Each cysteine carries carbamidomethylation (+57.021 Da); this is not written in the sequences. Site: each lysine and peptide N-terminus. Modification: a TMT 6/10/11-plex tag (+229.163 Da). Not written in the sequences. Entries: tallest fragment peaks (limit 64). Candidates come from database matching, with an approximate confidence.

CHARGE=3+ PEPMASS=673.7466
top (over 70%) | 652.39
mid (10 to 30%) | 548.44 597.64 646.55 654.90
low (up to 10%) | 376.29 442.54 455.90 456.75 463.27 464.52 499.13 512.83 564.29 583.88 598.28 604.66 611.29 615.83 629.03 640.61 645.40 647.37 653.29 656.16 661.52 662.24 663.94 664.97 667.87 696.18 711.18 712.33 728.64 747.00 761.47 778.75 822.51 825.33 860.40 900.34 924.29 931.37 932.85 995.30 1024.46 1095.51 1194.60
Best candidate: NKPLIAVNM(+15.99)TSK
Certainty: 99%
Other candidates: none
Calculated monoisotopic mass: 2018.2167 Da
Precursor error: +0.6 ppm
Matched intensity: 29%
Cleavages seen: 6 of 11
Species: Saccharomyces cerevisiae
Precursor neutral mass: 2018.218 Da
Assignments:
mz,ion
463.27,y2+
512.83,b5++
548.44,b6++
564.29,y3+
597.64,b7++
654.90,b8++
667.87,p-H2O+++
728.64,b9++
778.75,b10++
825.33,y5+
1194.60,b7+

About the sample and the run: Source organism: Saccharomyces cerevisiae. Sample conditions: run type: fraction series; method: TMT 2-plex, multinotch SPS-MS3, Orbitrap Fusion; fraction: fraction 8. MS2 resolution: low (0.5 m/z tolerance).